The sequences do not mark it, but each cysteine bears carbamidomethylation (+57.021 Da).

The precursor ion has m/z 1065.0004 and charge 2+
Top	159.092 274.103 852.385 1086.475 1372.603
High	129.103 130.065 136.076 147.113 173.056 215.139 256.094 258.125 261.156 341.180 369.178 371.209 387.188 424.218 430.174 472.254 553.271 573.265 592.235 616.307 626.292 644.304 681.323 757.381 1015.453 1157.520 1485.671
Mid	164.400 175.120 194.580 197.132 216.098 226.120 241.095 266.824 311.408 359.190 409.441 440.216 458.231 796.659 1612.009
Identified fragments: 147.113 -> y1 +K, 261.156 -> y2 +N, 424.218 -> y3 +Y, 681.323 -> y6 +GAE, 852.385 -> y8 +GN, 1015.453 -> y9 +Y, 1086.475 -> y10 +A, 1157.520 -> y11 +A, 1372.603 -> y13 +SQ, 173.056 -> b2 +GD, 274.103 -> b3 +T, 387.188 -> b4 +L, 573.265 -> b5 +W, 644.304 -> b6 +A, 757.381 -> b7 +I, 129.103 -> y1-H2O, 256.094 -> b3-H2O, 369.178 -> b4-H2O, 626.292 -> b6-H2O, 359.190 -> a4, 616.307 -> a6, 215.139 -> int. TL, 216.098 -> int. SQ, 258.125 -> int. WA, 371.209 -> int. LWA, 472.254 -> int. TLWA, 136.076 -> Y immonium, 159.092 -> W immonium
Proposed sequence: GDTLWAISQAAYGNGAEYNK
P(correct): 0.99
Mods: none | Formula: C94H137N25O32 | Precursor mass error: +0.0 ppm | Bonds covered: 14 of 19 | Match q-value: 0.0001 | From protein: Potassium binding protein Kbp (lysM, Q0KCT9) | Residues: 121-140 | Species: Cupriavidus necator

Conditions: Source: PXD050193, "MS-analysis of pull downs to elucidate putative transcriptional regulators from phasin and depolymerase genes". Biological source: Cupriavidus necator H16. Experimental condition: strain: Re2058/pCB113 (derived from H16); material: promoter pull-down eluate from crude protein extract; medium: mineral salts medium with canola oil and urea; treatment: promoter DNA pull-down. The digest was prepared with trypsin. The spectra were recorded on Q Exactive HF. The software merged each recognised isotope cluster into one peak at charge 1.